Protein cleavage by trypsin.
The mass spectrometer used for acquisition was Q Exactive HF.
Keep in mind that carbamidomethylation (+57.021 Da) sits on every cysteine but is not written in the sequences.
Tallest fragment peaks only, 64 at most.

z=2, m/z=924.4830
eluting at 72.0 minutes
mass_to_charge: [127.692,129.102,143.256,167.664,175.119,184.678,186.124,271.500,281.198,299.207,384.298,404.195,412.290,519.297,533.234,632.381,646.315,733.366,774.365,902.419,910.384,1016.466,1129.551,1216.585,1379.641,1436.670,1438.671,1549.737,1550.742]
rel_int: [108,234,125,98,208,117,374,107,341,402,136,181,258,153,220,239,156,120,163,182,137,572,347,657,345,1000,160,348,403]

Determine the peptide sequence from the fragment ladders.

The precursor has m/z 924.4830 and charge 2+, which gives a neutral mass of 1846.951 Da.

The y-ion series, read from the C-terminus, with a start of 19.018 (water plus a proton):
y1 175.119: +156.101 = R
y3 404.195: +229.076 = a gap that could be D + N
y4 533.234: +129.039 = E
y5 646.315: +113.081 = L/I
y6 774.365: +128.050 = Q
y7 902.419: +128.054 = Q
y8 1016.466: +114.047 = N
y9 1129.551: +113.085 = L/I
y10 1216.585: +87.034 = S
y11 1379.641: +163.056 = Y
y12 1436.670: +57.029 = G
y13 1549.737: +113.067 = L/I
Last y ion to whole peptide (MH+): 298.22 = a stretch that the mass alone does not identify

Here is the b series, read from the N-terminus and starting from a proton (1.007):
b2 186.124: +185.117 = a gap that could be G + K
b3 299.207: +113.083 = L/I
b4 412.290: +113.083 = L/I
b6 632.381: +220.091 = a gap that could be G + Y

So far the sequence reads [185.117]LLGYSLNQQLE[229.076]R, with masses in place of the unread parts. Each L may be isoleucine.

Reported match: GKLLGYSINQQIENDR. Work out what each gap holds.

GK accounts for the 185.117 gap (calc. 185.116).
ND accounts for the 229.076 gap (calc. 229.070).
Total: 1846.954 Da calculated, 1846.951 Da from the precursor.

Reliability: very high, 99%
Peak assignments: {"175.119": "y_1", "186.124": "b_2", "281.198": "b_3-18", "299.207": "b_3", "384.298": "a_4", "404.195": "y_3", "412.290": "b_4", "533.234": "y_4", "632.381": "b_6", "646.315": "y_5", "774.365": "y_6", "902.419": "y_7", "1016.466": "y_8", "1129.551": "y_9", "1216.585": "y_10", "1379.641": "y_11", "1436.670": "y_12", "1549.737": "y_13", "1550.742": "y_13 13C"}